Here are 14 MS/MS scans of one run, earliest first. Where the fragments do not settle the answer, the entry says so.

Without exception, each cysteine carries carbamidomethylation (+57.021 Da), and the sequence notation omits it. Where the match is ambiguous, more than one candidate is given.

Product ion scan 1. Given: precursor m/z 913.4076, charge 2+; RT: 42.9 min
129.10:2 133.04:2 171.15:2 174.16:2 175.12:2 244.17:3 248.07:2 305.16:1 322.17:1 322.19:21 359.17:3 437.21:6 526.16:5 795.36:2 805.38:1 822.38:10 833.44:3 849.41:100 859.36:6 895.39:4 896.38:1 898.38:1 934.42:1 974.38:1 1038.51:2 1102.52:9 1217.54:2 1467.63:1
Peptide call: VVCSYDPAGNVM[+15.9949]GTDPK
Reliability: 0.90
Modifications: oxidation on M12
Explained intensity: 14%
Protein's organism: Candida albicans
Precursor neutral mass: 1824.801 Da
Labelled peaks: y11 (1102.52) | y2 (244.17) | b3 (359.17) | y11-CH4SO (1038.51) | y12 (1217.54) | y1-H2O (129.10) | a2 (171.15) | imm C(cam) (133.04) | y9 (934.42) | b14 (1467.63)

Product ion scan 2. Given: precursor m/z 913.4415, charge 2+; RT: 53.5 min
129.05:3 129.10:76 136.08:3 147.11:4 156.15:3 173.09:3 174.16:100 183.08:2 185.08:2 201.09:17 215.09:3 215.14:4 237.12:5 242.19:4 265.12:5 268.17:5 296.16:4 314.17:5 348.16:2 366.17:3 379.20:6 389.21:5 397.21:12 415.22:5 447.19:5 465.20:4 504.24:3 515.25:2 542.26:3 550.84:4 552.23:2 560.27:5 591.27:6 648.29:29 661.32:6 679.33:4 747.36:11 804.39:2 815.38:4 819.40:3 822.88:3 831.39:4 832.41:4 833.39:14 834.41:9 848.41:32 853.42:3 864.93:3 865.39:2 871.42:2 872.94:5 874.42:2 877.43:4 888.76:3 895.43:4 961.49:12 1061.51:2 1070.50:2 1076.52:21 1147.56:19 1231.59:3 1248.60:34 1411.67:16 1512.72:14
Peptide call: EAITYTADITVGSDNQK
Reliability: 0.99
Modifications: none
Explained intensity: 64%
Protein's organism: Candida albicans
Precursor neutral mass: 1824.868 Da
Labelled peaks: y1-H2O (129.10) | y12 (1248.60) | y8 (848.41) | y6 (648.29) | y10 (1076.52) | y11 (1147.56) | b2 (201.09) | y13 (1411.67) | y14 (1512.72) | b4-H2O (397.21) | y9 (961.49) | y7 (747.36) | b6-H2O (661.32) | y5 (591.27) | b4 (415.22) | internal TY (265.12) | internal TY-CO (237.12) | b5-H2O (560.27) | y3 (389.21) | b3 (314.17) | y1 (147.11) | b3-H2O (296.16) | internal IT (215.14) | y8-NH3 (831.39) | b6 (679.33) | imm Y (136.08) | a2 (173.09) | y4 (504.24) | y12-NH3 (1231.59) | internal TYT (366.17) | internal TYT-H2O (348.16) | b2-H2O (183.08) | b8 (865.39) | y15-H2O^2+ (804.39) | b10-H2O (1061.51)

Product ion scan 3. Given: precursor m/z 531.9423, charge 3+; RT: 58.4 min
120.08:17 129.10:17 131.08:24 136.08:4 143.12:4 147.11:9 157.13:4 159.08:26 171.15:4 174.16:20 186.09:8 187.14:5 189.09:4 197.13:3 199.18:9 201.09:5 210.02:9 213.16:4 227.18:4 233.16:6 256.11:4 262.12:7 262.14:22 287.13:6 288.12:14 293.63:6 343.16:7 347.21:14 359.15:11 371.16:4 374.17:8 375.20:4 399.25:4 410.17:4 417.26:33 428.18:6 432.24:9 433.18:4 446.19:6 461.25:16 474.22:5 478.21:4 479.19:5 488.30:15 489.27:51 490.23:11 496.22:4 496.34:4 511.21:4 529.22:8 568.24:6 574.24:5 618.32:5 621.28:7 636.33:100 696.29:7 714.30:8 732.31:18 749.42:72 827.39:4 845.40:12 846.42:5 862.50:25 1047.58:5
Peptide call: SAEASTGQIIFGGIDK
Reliability: 0.99
Modifications: none
Explained intensity: 70%
Protein's organism: Candida albicans
Precursor neutral mass: 1592.805 Da
Labelled peaks: y6 (636.33) | y7 (749.42) | y5 (489.27) | b2 (159.08) | y8 (862.50) | a2 (131.08) | y2 (262.14) | b8 (732.31) | imm F (120.08) | y1-H2O (129.10) | b3 (288.12) | b9 (845.40) | b4 (359.15) | internal II-CO (199.18) | y4 (432.24) | y1 (147.11) | internal GQ (186.09) | b6-H2O (529.22) | b8-H2O (714.30) | internal STGQ (374.17) | internal GGID (343.16) | internal FGG (262.12) | b5-H2O (428.18) | internal TGQ (287.13) | b5 (446.19) | internal AE (201.09) | y6-H2O (618.32) | y10 (1047.58) | b9-H2O (827.39) | internal IFGG (375.20) | internal II (227.18) | internal ST (189.09)

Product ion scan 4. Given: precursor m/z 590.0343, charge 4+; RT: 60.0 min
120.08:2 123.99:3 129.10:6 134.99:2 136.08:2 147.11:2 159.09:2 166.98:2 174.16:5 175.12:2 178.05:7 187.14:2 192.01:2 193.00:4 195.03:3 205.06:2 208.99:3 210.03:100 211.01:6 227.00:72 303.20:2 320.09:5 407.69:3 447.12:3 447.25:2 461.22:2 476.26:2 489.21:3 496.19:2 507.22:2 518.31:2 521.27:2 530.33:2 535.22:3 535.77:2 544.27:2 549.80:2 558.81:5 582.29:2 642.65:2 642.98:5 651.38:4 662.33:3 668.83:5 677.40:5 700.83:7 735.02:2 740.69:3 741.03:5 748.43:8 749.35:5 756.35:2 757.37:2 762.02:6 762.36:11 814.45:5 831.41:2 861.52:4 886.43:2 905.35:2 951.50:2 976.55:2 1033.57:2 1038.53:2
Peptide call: AN[+0.9840]GWHQFISM[+15.9949]QSHYSLLYR as its M+2 isotope
Reliability: 0.45
Lower-ranked matches: ANGWHQFISM[+15.9949]QSHYSLLYR as its M+3 isotope - 0.40
Either deamidation, or the instrument picked a heavier isotope.
Precursor neutral mass: 2356.108 Da (M+2 peak)
Labelled peaks for the first candidate: y18^3+ isotope (762.36) | y11^2+ (700.83) | y18^3+ (762.02) | y11-CH4SO^2+ (668.83) | y6 (814.45) | y15^3+ isotope (642.98) | y5 (651.38) | imm Y (136.08) | y7 (951.50) | y1 (175.12) | imm F (120.08) | y7^2+ (476.26) | imm W (159.09) | y12^2+ (757.37) | y15^3+ (642.65) | y8 (1038.53) | y14-NH3^2+ (886.43)

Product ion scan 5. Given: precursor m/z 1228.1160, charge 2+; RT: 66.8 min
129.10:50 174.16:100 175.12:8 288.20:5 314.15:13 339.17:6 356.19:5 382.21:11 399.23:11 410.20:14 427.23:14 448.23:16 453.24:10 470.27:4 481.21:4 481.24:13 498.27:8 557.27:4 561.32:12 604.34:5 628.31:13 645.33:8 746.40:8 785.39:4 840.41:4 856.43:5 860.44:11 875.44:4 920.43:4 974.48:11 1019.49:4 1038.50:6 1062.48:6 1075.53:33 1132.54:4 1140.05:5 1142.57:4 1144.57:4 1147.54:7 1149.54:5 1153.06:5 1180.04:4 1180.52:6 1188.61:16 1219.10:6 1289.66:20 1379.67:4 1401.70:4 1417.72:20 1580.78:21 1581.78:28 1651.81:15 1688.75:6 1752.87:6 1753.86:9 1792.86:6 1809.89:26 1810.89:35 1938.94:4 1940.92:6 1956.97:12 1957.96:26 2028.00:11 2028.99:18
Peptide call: AAGNIAFGTAYQTITNNGQICLR as its M+1 isotope
Reliability: 0.99
Modifications: only the fixed ones
Explained intensity: 65%
Protein's organism: Candida albicans
Precursor neutral mass: 2454.217 Da (M+1 peak)
Labelled peaks: y16 isotope (1810.89) | y9 (1075.53) | y13 isotope (1581.78) | y17 isotope (1957.96) | y16 (1809.89) | y13 (1580.78) | y11 (1289.66) | y12 (1417.72) | y18 isotope (2028.99) | y3 (448.23) | y10 (1188.61) | y14 (1651.81) | b5-NH3 (410.20) | b5 (427.23) | b7-NH3 (628.31) | b4 (314.15) | b6-NH3 (481.24) | y17 (1956.97) | y4 (561.32) | y7 (860.44) | y8 (974.48) | y18 (2028.00) | a5 (399.23) | y15 isotope (1753.86) | y1 (175.12) | b7 (645.33) | y6 (746.40) | b6 (498.27) | b12-H2O (1147.54) | p-NH3^2+ (1219.10) | y15 (1752.87) | y16-NH3 (1792.86) | y2 (288.20) | internal AGNI (356.19) | b10-H2O (856.43) | y17-H2O (1938.94) | a6 (470.27) | b9-H2O (785.39) | b11-H2O (1019.49)

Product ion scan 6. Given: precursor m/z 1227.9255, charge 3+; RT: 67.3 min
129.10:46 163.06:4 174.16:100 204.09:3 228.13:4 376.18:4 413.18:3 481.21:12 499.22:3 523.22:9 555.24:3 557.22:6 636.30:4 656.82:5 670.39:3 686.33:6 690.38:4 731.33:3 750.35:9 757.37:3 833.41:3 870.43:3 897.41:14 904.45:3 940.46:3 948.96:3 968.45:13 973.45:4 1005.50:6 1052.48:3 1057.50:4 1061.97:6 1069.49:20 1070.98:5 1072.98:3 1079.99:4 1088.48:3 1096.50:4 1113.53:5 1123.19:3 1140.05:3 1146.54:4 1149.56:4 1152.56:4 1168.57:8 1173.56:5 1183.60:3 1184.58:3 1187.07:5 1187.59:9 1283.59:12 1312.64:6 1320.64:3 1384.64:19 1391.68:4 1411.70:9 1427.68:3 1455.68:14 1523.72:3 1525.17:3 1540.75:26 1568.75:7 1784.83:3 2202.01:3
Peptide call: INISNKPDTEAEVEPTSASELATDVTAFNLM[+15.9949]NDK as its M+1 isotope
Reliability: 0.99
Modifications: oxidation on M31
Explained intensity: 55%
Protein's organism: Candida albicans
Precursor neutral mass: 3680.755 Da (M+1 peak)
Labelled peaks: y1-H2O (129.10) | b14 (1540.75) | y9 (1069.49) | y12 (1384.64) | y7 (897.41) | y13 (1455.68) | y8 (968.45) | y11 (1283.59) | y6 (750.35) | b13 (1411.70) | y4 (523.22) | y10 (1168.57) | y14 (1568.75) | b12 (1312.64) | y9-CH4SO (1005.50) | b12^2+ (656.82) | b21^2+ (1113.53) | b2 (228.13) | y3 (376.18) | y13-CH4SO (1391.68) | y5 (636.30) | y12-CH4SO (1320.64) | b11 (1183.60) | y7-CH4SO (833.41) | b6 (670.39) | y16 (1784.83) | b14-NH3 (1523.72) | y9-NH3 (1052.48) | y8-CH4SO (904.45) | b18-NH3^2+ (940.46) | b18^2+ (948.96) | b22-H2O^2+ (1140.05)

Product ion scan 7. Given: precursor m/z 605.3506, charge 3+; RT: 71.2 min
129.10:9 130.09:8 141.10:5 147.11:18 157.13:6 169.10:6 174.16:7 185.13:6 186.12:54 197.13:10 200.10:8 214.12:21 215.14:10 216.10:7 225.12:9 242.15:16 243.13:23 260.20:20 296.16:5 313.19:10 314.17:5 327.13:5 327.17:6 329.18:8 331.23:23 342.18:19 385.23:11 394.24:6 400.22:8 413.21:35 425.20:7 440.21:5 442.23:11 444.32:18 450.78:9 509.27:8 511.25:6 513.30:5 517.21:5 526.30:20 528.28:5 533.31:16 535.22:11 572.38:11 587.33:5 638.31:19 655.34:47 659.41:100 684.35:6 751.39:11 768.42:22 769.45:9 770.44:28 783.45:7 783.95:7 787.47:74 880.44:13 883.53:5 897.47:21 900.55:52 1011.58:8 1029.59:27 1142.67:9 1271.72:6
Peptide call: LTN[+0.9840]LLEVVVAENKELK as its M+1 isotope
Reliability: 0.40
Lower-ranked matches: LTNLLEVVVAENKELK as its M+2 isotope - 0.10
Either deamidation, or the instrument picked a heavier isotope.
Precursor neutral mass: 1813.030 Da (M+1 peak)
Labelled peaks for the first candidate: y9 (1029.59) | b14-H2O^2+ (768.42) | y2 (260.20) | y1 (147.11) | b2-H2O (197.13) | b2 (215.14) | y1-H2O (129.10) | y1-NH3 (130.09) | y9-H2O (1011.58)

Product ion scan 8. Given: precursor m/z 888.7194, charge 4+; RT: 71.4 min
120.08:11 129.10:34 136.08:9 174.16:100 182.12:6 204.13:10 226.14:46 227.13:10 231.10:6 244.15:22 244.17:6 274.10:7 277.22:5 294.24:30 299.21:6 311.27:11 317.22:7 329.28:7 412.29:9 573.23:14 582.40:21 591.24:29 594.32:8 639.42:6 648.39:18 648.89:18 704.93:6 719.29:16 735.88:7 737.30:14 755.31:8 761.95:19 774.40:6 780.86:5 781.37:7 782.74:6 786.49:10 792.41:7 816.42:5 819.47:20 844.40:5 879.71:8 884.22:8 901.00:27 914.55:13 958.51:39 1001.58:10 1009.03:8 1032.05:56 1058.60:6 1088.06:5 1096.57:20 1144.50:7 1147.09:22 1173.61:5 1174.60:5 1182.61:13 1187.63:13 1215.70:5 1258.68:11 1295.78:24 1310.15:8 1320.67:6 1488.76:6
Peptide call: KGILGIGFQSGEATEFDYDNLPISLRNQGIIGK as its M+1 isotope
Reliability: 0.99
Modifications: none
Explained intensity: 57%
Protein's organism: Candida albicans
Precursor neutral mass: 3550.848 Da (M+1 peak)
Labelled peaks: y18^2+ (1032.05) | y17^2+ (958.51) | y1-H2O (129.10) | y16^2+ (901.00) | y12 (1295.78) | y20^2+ (1147.09) | b6 (582.40) | y15^2+ (819.47) | y19^2+ (1096.57) | y14^2+ (761.95) | y12^2+ isotope (648.89) | y12^2+ (648.39) | b9 (914.55) | b12 (1187.63) | y21^2+ (1182.61) | b13 (1258.68) | imm F (120.08) | y2 (204.13) | b10 (1001.58) | b8 (786.49) | b4 (412.29) | imm Y (136.08) | p-NH3^4+ (884.22) | b12^2+ (594.32) | y24-H2O^2+ (1310.15) | y3 (317.22) | b15-H2O^2+ (735.88) | internal SGE (274.10) | b11 (1058.60) | internal TE (231.10) | b3 (299.21) | b7 (639.42) | b15 (1488.76) | y5^2+ (244.17) | y13^2+ (704.93) | y19-NH3^2+ (1088.06) | y21-H2O^2+ (1173.61)

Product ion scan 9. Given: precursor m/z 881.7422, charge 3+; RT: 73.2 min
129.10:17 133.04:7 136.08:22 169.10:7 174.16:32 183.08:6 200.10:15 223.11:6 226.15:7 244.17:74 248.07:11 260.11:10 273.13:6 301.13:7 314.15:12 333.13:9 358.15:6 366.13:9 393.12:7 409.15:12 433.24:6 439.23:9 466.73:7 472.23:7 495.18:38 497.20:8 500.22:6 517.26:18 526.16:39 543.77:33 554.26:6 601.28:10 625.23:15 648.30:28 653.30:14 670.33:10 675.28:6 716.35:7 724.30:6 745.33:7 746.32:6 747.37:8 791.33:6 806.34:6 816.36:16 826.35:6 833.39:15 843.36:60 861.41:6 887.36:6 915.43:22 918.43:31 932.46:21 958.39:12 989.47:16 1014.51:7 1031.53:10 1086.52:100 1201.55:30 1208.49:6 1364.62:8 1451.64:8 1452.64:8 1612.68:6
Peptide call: AQNWGLYVVCSYDPAGNVMGTDPK as its M+1 isotope
Reliability: 0.99
Modifications: only the fixed ones
Explained intensity: 72%
Protein's organism: Candida albicans
Precursor neutral mass: 2642.205 Da (M+1 peak)
Labelled peaks: y11 (1086.52) | y2 (244.17) | internal CSYD (526.16) | y11^2+ (543.77) | y9 (918.43) | y12 (1201.55) | y6 (648.30) | imm Y (136.08) | b8-NH3 (915.43) | b8 (932.46) | y5 (517.26) | y1-H2O (129.10) | b7-NH3 (816.36) | y10 (989.47) | b2 (200.10) | b7 (833.39) | b6-NH3 (653.30) | b3 (314.15) | internal CS (248.07) | y12^2+ (601.28) | b6 (670.33) | b9 (1031.53) | internal VC (260.11) | internal PAGNV (439.23) | internal SYD (366.13) | y7 (747.37) | y14 isotope (1452.64) | y13 (1364.62) | y14 (1451.64) | internal PA (169.10) | a4 (472.23) | internal NW (301.13) | b9-NH3 (1014.51) | imm C(cam) (133.04) | y2-H2O (226.15) | internal GLYV (433.24) | b2-NH3 (183.08) | y15^2+ (806.34) | internal NWG (358.15) | internal NW-CO (273.13) | b4 (500.22) | y8 (861.41)

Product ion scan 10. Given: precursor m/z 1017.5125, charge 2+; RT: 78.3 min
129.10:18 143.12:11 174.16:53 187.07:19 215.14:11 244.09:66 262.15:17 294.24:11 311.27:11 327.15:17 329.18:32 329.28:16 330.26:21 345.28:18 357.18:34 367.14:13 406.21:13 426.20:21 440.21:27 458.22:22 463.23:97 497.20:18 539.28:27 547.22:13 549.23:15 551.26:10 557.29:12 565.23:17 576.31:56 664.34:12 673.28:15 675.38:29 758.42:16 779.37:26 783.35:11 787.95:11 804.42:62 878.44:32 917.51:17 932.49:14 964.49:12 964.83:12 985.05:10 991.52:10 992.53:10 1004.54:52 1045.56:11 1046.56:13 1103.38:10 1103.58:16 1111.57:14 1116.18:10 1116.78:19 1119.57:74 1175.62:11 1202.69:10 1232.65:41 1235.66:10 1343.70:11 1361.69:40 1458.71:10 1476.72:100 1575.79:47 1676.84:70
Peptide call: DAGITVDELDSIEVIGGSSR as its M+1 isotope
Reliability: 0.90
Modifications: none
Explained intensity: 62%
Protein's organism: Candida albicans
Precursor neutral mass: 2033.010 Da (M+1 peak)
Labelled peaks: y14 (1476.72) | y5 (463.23) | y11 (1119.57) | y16 (1676.84) | b3 (244.09) | y8 (804.42) | y6 (576.31) | y10 (1004.54) | y15 (1575.79) | y12 (1232.65) | y13 (1361.69) | b4 (357.18) | a4 (329.18) | y7 (675.38) | b6-H2O (539.28) | b5-H2O (440.21) | b5 (458.22) | b2 (187.07) | y9 (917.51) | y2 (262.15) | y4 (406.21) | b6 (557.29) | b8-H2O (783.35) | internal IT (215.14) | y14-H2O (1458.71)

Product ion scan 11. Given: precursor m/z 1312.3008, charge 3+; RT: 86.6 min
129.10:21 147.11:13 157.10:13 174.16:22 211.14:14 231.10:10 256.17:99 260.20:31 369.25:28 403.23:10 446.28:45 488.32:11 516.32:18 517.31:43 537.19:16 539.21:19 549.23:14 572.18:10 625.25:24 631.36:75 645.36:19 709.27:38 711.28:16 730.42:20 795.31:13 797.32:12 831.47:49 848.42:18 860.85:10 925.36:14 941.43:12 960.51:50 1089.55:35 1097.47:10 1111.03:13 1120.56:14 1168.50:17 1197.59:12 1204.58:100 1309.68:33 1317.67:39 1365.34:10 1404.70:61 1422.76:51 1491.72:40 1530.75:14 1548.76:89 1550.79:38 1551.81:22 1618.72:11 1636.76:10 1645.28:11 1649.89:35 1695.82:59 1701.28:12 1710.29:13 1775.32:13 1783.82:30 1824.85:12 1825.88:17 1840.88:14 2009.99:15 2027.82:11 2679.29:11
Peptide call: GVVIFEGDEIHILQ[+0.9840]VDDETEFGSSLDEETVNAWLK
Reliability: 0.75
Lower-ranked matches: GVVIFEGDEIHILQVDDETEFGSSLDEETVNAWLK as its M+1 isotope - 0.10
Either deamidation, or the instrument picked a heavier isotope.
Protein's organism: Candida albicans
Precursor neutral mass: 3933.881 Da
Labelled peaks for the first candidate: y10 (1204.58) | b3 (256.17) | y14 (1548.76) | y5 (631.36) | y12 (1404.70) | y15 (1695.82) | b13 (1422.76) | y8 (960.51) | y7 (831.47) | y3 (446.28) | y4 (517.31) | y13 (1491.72) | y11 (1317.67) | y9 (1089.55) | b12 (1309.68) | y2 (260.20) | y31^2+ (1783.82) | b4 (369.25) | b14 (1551.81) | a2 (129.10) | y6 (730.42) | b6 (645.36) | y15^2+ (848.42) | b5 (516.32) | b18 (2009.99) | y14-H2O (1530.75) | y1 (147.11) | y30^2+ (1710.29) | y31-NH3^2+ (1775.32) | b2 (157.10) | y16 (1824.85) | b31-NH3^2+ (1701.28) | a5 (488.32) | y29-H2O^2+ (1636.76) | internal ET (231.10)

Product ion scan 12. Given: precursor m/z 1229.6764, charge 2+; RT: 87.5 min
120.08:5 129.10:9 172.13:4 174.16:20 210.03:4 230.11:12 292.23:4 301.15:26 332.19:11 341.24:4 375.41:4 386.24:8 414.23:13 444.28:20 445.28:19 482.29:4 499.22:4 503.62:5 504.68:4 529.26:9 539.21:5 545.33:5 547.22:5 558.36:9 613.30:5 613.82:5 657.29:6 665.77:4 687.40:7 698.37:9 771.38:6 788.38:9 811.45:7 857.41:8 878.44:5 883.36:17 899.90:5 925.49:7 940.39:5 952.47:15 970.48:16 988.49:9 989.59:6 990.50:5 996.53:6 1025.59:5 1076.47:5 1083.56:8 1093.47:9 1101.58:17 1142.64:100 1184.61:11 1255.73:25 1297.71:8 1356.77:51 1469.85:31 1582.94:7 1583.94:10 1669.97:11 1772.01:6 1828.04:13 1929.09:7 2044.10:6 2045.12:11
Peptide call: TGAAIDTGTSLITLPSSLAEIINAK as its M+1 isotope
Reliability: 0.99
Modifications: none
Explained intensity: 67%
Protein's organism: Candida albicans
Precursor neutral mass: 2457.338 Da (M+1 peak)
Labelled peaks: y11 (1142.64) | y13 (1356.77) | y14 (1469.85) | b4 (301.15) | y12 (1255.73) | y4 (445.28) | b12 (1101.58) | b11-H2O (970.48) | b5 (414.23) | y18 (1828.04) | b3 (230.11) | y20 isotope (2045.12) | y3 (332.19) | b13-H2O (1184.61) | y16 (1669.97) | y15 isotope (1583.94) | y5 (558.36) | y1-H2O (129.10) | b11 (988.49) | b6 (529.26) | b9 (788.38) | b10-H2O (857.41) | a5 (386.24) | b14-H2O (1297.71) | b12-H2O (1083.56) | y15 (1582.94) | y19 (1929.09) | y6 (687.40) | y20 (2044.10)

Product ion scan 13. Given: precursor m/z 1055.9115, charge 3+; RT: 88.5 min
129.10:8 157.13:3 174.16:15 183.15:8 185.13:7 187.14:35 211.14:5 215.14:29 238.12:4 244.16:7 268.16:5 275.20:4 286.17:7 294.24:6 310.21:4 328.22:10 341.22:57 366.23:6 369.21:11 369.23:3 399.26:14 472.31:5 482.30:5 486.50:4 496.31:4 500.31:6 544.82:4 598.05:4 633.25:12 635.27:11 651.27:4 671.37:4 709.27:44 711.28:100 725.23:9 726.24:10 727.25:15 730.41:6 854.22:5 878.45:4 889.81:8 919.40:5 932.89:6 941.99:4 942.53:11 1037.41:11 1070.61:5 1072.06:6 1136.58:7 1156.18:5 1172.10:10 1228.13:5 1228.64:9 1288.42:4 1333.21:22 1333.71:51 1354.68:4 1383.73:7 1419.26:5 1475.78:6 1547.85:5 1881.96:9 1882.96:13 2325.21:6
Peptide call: TIIATPILAEFLGDYSFIEKPIEYVPPK as its M+1 isotope
Reliability: 0.90
Modifications: none
Explained intensity: 47%
Protein's organism: Candida albicans
Precursor neutral mass: 3164.713 Da (M+1 peak)
Labelled peaks: y3 (341.22) | y23^2+ isotope (1333.71) | a2 (187.14) | b2 (215.14) | y23^2+ (1333.21) | b4 (399.26) | y16 isotope (1882.96) | y8 (942.53) | b3 (328.22) | y21^2+ isotope (1228.64) | y16 (1881.96) | y1-H2O (129.10) | internal IAT (286.17) | y2 (244.16) | y24^2+ (1383.73) | y26^2+ (1475.78) | b5 (500.31) | y12^2+ (730.41) | y9 (1070.61) | internal IAT-H2O (268.16) | b5-H2O (482.30) | a5 (472.31) | y25^2+ (1419.26) | y21^2+ (1228.13) | internal PILAEF (671.37) | b3-H2O (310.21)

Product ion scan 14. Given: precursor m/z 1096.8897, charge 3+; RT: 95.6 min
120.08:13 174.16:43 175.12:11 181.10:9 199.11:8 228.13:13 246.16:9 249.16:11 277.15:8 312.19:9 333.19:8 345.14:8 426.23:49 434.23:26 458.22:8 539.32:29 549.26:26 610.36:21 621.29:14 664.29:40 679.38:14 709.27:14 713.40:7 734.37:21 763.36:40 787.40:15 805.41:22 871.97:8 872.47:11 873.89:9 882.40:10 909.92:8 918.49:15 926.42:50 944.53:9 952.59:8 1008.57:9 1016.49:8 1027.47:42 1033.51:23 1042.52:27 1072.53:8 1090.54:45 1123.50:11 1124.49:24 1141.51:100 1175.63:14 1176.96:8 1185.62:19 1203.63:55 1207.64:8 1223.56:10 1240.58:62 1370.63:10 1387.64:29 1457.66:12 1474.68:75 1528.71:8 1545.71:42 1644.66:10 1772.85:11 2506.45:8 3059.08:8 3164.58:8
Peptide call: YLSQELALDGIPTLNLASFVNTYVDDTSAR as its M+2 isotope
Reliability: 0.99
Modifications: none
Explained intensity: 85%
Protein's organism: Candida albicans
Precursor neutral mass: 3287.647 Da (M+2 peak)
Labelled peaks: y10 (1141.51) | y13 (1474.68) | y11 (1240.58) | b11 (1203.63) | y8 (926.42) | internal PTLN (426.23) | b10 (1090.54) | y14 (1545.71) | y9 (1027.47) | y6 (664.29) | y7 (763.36) | y12 (1387.64) | internal PTLNL (539.32) | y19^2+ (1042.52) | y5 (549.26) | y4 (434.23) | y10-NH3 (1124.49) | b9 (1033.51) | b7 (805.41) | internal PTLNLA (610.36) | b6 (734.37) | b11-H2O (1185.62) | b7-H2O (787.40) | b8 (918.49) | a11 (1175.63) | b5 (621.29) | internal LN (228.13) | imm F (120.08) | y13-NH3 (1457.66) | y1 (175.12) | a2 (249.16) | y10-H2O (1123.50) | y16 (1772.85) | y11-NH3 (1223.56) | y12-NH3 (1370.63) | y2 (246.16) | internal IPT (312.19) | internal PT-H2O (181.10) | internal PT (199.11) | y14-NH3 (1528.71) | b9-NH3 (1016.49) | y3 (333.19) | b10-H2O (1072.53) | b2 (277.15) | internal SQE (345.14) | internal LSQE (458.22)

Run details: Origin (species): Candida albicans. Conditions of this sample: strain: SC5314; material: biofilm-derived extracellular vesicles; medium: RPMI 1640 with HEPES; time: 48 h biofilm growth. The sample was digested using trypsin. Source instrument: Q Exactive HF.